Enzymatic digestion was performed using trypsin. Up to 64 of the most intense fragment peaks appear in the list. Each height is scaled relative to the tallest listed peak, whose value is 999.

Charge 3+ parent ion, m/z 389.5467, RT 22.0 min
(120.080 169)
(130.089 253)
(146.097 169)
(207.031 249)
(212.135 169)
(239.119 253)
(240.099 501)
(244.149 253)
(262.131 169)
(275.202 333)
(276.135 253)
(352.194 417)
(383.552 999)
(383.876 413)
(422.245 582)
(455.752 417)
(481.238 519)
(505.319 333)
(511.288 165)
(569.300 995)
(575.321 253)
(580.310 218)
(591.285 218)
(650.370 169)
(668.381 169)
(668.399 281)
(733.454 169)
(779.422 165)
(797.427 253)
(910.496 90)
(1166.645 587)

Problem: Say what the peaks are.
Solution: 120.080: imm. F | 130.089: y1-NH3 | 239.119: b2-H2O | 240.099: b2-NH3 | 275.202: y2 | 276.135: M(ox)K internal | 352.194: b3-H2O | 383.552: precursor-H2O 3+ | 383.876: precursor-NH3 3+ | 422.245: y3 | 455.752: y7 2+ | 481.238: b4-H2O | 511.288: y8-NH3 2+ | 569.300: y4 | 580.310: b5-H2O | 668.381: y5 | 779.422: y6-H2O | 797.427: y6 | 910.496: y7

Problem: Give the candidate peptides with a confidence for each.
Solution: QQLEVFM(ox)KK
Estimated probability: 0.99
Also possible: n/a

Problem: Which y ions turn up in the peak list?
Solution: y2, y3, y4, y5, y6 and y7.

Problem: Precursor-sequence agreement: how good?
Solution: The expected m/z is 389.5461, making the error +1.5 ppm.

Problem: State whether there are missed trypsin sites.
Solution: Yes: after K8 (1 in all).

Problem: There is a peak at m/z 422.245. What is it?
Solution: At m/z 422.245: y3, corresponding to the last 3 residues (MKK), charge 1+.